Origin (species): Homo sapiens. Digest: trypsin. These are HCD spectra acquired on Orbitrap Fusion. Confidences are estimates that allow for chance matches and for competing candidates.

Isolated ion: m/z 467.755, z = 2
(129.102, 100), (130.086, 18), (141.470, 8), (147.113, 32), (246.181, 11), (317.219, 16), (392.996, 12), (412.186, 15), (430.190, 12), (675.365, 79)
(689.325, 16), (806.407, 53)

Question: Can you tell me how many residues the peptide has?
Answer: Its length is 9 residues.

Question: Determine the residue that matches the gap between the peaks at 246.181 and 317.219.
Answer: Here the gap is 71.038, a match for alanine (A) with its residue mass of 71.037.

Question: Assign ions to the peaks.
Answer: 147.113 y1, 246.181 y2, 317.219 y3, 675.365 y7, 806.407 y8, 689.325 b7, 129.102 y1-18, 130.086 y1-17

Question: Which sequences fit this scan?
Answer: {"KMSAAEAVK": "confident"}

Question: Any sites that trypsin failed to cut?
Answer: Total missed: 1 (after K1).

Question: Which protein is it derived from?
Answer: Desmoplakin (DSP, P15924), residues 2706 to 2714.

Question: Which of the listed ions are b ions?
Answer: b7.

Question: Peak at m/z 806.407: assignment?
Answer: The identity of the m/z 806.407 peak is y8: the last 8 residues (MSAAEAVK), charge 1+.